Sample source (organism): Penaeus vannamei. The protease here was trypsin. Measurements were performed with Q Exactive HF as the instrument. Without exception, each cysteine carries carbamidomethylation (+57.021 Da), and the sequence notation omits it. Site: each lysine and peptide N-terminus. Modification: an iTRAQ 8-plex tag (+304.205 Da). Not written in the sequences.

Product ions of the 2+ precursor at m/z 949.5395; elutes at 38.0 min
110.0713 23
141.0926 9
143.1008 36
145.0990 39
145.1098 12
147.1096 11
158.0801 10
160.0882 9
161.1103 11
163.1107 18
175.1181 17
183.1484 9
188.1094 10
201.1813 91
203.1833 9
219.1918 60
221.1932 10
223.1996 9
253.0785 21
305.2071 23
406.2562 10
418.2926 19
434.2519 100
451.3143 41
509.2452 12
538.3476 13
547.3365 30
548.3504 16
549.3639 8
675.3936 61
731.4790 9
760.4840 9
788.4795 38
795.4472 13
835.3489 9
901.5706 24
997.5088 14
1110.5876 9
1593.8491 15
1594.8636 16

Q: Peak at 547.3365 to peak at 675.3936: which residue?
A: That is a gap of 128.0571, so it matches glutamine (Q) (residue mass 128.0586).

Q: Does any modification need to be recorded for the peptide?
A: None to report.

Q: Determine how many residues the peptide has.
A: Residue count: 11.

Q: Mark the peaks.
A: y1 +K at 451.31, y2 +S at 538.35, y4 +EQ at 795.45, y6 +SD at 997.51, y7 +I at 1110.59, b1 +E at 434.25, b2 +I at 547.34, b3 +Q at 675.39, b4 +L at 788.48, b5 +I at 901.57, a1 at 406.26, a4 at 760.48

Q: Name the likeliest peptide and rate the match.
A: EIQLISDEQSK - 0.99

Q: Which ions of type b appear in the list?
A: b1, b2, b3, b4 and b5.